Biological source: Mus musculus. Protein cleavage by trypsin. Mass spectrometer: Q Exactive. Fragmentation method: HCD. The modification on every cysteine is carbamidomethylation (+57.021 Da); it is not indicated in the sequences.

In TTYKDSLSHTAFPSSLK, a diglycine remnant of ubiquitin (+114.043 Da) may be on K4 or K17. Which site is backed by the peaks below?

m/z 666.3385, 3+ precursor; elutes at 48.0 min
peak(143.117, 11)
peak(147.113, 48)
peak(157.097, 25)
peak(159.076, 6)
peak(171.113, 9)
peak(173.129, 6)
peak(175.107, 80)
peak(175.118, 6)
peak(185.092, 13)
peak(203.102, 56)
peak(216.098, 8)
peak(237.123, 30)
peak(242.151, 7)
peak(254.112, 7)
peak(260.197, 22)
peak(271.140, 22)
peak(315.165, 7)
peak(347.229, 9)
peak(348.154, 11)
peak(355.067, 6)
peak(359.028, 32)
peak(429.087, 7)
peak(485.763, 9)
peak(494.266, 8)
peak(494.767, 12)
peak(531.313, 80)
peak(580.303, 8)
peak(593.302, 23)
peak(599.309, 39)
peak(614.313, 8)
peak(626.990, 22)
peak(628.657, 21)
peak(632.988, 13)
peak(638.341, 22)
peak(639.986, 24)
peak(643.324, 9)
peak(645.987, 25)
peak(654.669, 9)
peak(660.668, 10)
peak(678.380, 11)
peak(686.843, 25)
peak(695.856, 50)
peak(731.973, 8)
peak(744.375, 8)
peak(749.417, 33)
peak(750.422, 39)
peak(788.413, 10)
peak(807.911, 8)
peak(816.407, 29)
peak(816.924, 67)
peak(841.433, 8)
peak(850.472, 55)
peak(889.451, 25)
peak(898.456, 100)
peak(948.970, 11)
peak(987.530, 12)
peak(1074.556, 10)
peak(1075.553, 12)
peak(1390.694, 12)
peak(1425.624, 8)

Site: K4. Peptide: TTYK[+114.0429]DSLSHTAFPSSLK. y1 at 147.113, y5 at 531.313 and y8 at 850.472 can be explained by K4 but not by K17.

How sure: 0.99
Marked peaks: 147.113 -> y1; 175.107 -> a2; 185.092 -> b2-H2O; 203.102 -> b2; 260.197 -> y2; 347.229 -> y3; 348.154 -> b3-H2O; 494.266 -> y9^2; 531.313 -> y5; 660.668 -> parent-NH3^3; 678.380 -> y6; 686.843 -> y13-NH3^2; 749.417 -> y7; 807.911 -> y14-NH3^2; 850.472 -> y8; 987.530 -> y9; 1074.556 -> y10; 1075.553 -> y10 isotope